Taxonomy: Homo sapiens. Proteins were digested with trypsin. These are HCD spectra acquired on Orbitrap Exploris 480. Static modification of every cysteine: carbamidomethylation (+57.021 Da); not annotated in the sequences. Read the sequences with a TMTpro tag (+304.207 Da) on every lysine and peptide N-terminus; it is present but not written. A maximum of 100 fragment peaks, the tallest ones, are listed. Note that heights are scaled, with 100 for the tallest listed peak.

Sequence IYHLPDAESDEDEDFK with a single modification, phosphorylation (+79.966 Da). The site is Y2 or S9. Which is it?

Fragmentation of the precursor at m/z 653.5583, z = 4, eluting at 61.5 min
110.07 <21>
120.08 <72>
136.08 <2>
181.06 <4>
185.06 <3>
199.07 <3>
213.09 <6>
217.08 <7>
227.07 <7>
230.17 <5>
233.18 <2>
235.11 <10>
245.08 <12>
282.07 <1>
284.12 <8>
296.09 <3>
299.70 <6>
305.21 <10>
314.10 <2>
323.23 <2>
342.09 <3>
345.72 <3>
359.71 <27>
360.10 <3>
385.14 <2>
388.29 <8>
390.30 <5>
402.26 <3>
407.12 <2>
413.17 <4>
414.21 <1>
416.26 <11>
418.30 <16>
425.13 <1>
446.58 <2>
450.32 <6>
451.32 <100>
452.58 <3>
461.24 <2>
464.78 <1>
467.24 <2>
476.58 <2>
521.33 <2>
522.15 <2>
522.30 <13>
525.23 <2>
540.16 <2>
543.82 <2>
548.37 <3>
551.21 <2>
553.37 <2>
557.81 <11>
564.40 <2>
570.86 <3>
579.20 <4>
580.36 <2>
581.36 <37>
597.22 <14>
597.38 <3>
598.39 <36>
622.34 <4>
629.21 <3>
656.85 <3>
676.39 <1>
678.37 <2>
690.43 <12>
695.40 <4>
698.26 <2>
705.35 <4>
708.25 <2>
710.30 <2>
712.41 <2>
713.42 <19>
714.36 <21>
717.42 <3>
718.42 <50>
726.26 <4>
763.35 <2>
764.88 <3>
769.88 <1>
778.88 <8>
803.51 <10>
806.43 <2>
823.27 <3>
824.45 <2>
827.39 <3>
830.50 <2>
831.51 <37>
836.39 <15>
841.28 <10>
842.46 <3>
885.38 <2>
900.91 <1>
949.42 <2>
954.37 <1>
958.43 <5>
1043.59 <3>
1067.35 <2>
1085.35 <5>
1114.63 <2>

S9 fits b3^2 at 359.71, b3 at 718.42 and b4 at 831.51; the alternative, Y2, fails to. Result: site S9, IYHLPDAES(ph)DEDEDFK.

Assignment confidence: 99%
Peak assignments: 451.32 (y1), 598.39 (y2), 299.70 (y2^2), 713.42 (y3), 842.46 (y4), 418.30 (b1), 581.36 (b2), 718.42 (b3), 359.71 (b3^2), 831.51 (b4), 416.26 (b4^2), 464.78 (b5^2), 1043.59 (b6), 522.30 (b6^2), 1114.63 (b7), 557.81 (b7^2), 622.34 (b8^2), 763.35 (b10^2), 885.38 (b12^2), 695.40 (y3-H2O), 824.45 (y4-H2O), 656.85 (b9-H3PO4^2), 714.36 (b10-H3PO4^2), 778.88 (b11-H3PO4^2), 836.39 (b12-H3PO4^2), 900.91 (b13-H3PO4^2), 958.43 (b14-H3PO4^2), 390.30 (a1), 553.37 (a2), 690.43 (a3), 803.51 (a4), 213.09 (internal PD), 217.08 (internal DE-CO), 227.07 (internal DE-H2O), 245.08 (internal DE), 284.12 (internal PDA), 342.09 (internal DED-H2O), 360.10 (internal DED), 413.17 (internal PDAE), 414.21 (internal YHL), 110.07 (imm H), 120.08 (imm F), 136.08 (imm Y), 305.21 (intact tag)